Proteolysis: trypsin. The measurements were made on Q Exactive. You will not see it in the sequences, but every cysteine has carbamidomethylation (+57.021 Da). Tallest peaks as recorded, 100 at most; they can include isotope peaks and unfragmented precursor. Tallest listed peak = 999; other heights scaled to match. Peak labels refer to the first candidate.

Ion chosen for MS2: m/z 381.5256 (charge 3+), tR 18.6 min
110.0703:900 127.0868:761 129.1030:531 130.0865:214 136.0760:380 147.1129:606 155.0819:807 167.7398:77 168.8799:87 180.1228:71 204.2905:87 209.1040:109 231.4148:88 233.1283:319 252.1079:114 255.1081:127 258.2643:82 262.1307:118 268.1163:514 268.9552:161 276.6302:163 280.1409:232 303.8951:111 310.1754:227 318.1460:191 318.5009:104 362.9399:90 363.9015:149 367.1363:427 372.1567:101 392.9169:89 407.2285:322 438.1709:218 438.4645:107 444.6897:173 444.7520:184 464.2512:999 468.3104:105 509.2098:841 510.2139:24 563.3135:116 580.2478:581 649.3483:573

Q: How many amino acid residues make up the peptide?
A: A total of 11 residues.

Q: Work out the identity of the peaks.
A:
110.0703	H immonium
127.0868	internal GP-CO
129.1030	y1-H2O
130.0865	y1-NH3
136.0760	Y immonium
147.1129	y1
155.0819	internal GP
209.1040	internal AH
252.1079	internal HN
255.1081	b5++
262.1307	b3-H2O
280.1409	b3
310.1754	y2
318.1460	internal GPY
367.1363	internal HND
407.2285	y3
438.1709	internal AHND
464.2512	y4
509.2098	b5
510.2139	b5 isotope
563.3135	y5
580.2478	b6

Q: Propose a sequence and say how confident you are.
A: AAHNDAVGPYK (prob. 0.99)

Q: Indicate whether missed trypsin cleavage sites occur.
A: Missed cleavages: none.

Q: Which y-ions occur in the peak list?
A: y1, y2, y3, y4 and y5.